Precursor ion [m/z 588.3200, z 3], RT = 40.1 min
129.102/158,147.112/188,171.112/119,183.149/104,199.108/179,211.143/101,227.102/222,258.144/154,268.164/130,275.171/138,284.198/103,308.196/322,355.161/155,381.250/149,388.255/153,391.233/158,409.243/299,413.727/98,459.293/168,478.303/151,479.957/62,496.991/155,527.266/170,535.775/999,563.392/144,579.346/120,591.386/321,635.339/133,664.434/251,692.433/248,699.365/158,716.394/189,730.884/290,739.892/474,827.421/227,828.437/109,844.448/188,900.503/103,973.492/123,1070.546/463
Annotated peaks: y1-H2O = 129.102, y1 = 147.112, b2 = 171.112, internal LP-CO = 183.149, internal TP = 199.108, internal LP = 211.143, internal PE = 227.102, y2-NH3 = 258.144, internal GLP = 268.164, y2 = 275.171, b3 = 284.198, internal LPP = 308.196, internal PEQ = 355.161, b4 = 381.250, y3 = 388.255, internal PPLT = 409.243, y7-H2O++ = 413.727, y4 = 459.293, b5 = 478.303, y9-NH3++ = 527.266, y9++ = 535.775, a6 = 563.392, b6 = 591.386, internal PPLTPE = 635.339, a7 = 664.434, b7 = 692.433, y6-NH3 = 699.365, y6 = 716.394, y13-H2O++ = 730.884, y13++ = 739.892, y7-NH3 = 827.421, y7 = 844.448, y8 = 973.492, y9 = 1070.546
Candidate: LGLPPLTPEQQEALQK via the M+1 peak
Assignment confidence: very likely
Other candidates: -
Modified residues: none
Calculated monoisotopic mass: 1760.9672 Da
Bond coverage: 13 of 15
From protein: Poly(U)-binding-splicing factor PUF60 (PUF60, Q9UHX1)
Location: 54-69
Taxon: Homo sapiens
Precursor neutral mass: 1761.938 Da (M+1 peak)
Residues whose order the peaks leave open: L1-G2, Q11-E12

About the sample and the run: Sample origin: Homo sapiens. Protein cleavage by trypsin. Precursors were fragmented using HCD.